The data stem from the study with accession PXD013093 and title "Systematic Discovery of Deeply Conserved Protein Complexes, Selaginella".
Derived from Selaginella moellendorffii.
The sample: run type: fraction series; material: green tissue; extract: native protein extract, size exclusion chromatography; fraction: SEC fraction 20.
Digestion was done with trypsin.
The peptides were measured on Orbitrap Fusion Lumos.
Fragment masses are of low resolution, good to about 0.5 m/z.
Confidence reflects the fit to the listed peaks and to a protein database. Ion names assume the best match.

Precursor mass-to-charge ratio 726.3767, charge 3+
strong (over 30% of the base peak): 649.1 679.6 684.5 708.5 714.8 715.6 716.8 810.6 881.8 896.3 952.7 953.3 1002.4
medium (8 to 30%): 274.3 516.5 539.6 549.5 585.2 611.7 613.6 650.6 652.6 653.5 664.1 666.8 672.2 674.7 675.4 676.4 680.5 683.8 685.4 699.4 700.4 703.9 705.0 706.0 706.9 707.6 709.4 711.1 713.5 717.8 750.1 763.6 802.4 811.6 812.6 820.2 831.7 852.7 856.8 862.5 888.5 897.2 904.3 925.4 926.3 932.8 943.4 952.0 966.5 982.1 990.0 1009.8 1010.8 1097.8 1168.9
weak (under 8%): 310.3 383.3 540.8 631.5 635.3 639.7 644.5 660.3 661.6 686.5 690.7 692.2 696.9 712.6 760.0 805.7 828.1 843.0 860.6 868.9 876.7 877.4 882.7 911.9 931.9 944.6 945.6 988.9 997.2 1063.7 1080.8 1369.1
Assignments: b14++ (649.1), b15++ (684.5), y5 (679.6), b20++ (1002.4), y6 (810.6), y8 (952.7), b18++ (896.3), y7 (881.8), b7 (652.6), y6 isotope (811.6), y14++ (763.6), y15++ (820.2), y9 (1009.8), y4 (516.5), b16++ (750.1), b7 isotope (653.5), b13++ (613.6), y9 isotope (1010.8), b11 (1097.8), b12++ (585.2), b6 (539.6), b17++ (831.7), y5 isotope (680.5), b12 (1168.9), b11++ (549.5), y2 (274.3), b9 (852.7), y16-H2O++ (860.6), y7 isotope (882.7), y10 (1080.8), y10-NH3 (1063.7)
Candidates, best first: {"VSGPVVIAENMAGAAMYELVR": 0.99}
Share of listed intensity explained: 44%
Backbone bonds with an ion: 13 of 20
Source protein: V-type proton ATPase catalytic subunit A (SELMODRAFT_169650, D8RAI7)
Species: Selaginella moellendorffii